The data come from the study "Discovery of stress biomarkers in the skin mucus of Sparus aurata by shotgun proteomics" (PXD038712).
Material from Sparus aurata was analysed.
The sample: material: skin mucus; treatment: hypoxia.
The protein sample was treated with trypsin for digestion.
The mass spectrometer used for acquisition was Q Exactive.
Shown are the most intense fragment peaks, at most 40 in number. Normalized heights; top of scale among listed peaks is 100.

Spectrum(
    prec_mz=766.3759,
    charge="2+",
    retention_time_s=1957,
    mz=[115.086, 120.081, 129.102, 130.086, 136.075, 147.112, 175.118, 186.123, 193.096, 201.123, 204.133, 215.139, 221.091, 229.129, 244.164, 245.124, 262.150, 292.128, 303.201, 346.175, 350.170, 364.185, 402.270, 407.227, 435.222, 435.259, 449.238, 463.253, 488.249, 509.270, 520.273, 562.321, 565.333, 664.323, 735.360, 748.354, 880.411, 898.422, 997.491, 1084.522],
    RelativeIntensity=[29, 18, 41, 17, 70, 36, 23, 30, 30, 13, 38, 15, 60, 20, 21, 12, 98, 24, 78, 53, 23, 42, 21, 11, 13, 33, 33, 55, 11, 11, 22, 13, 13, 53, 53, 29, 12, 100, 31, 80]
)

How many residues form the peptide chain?
Residue count: 16.

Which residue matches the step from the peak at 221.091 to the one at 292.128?
The residue mass of alanine (A) is 71.037, which matches the gap of 71.037.

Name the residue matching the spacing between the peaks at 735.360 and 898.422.
A difference of 163.062 is observed; it matches tyrosine (Y), residue mass 163.063.

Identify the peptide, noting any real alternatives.
* GYARSVYAGSGGTGTK, probability 0.98

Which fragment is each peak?
129.102 y1-H2O, 130.086 y1-NH3, 136.075 imm(Y), 147.112 y1, 193.096 a2, 221.091 b2, 292.128 b3, 350.170 internal SVY, 463.253 y5, 520.273 y6, 664.323 y8, 735.360 y9, 880.411 y10-H2O, 898.422 y10, 997.491 y11, 1084.522 y12

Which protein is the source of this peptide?
Keratin 15 (krt94, A0A671TYG0), residues 37 to 52.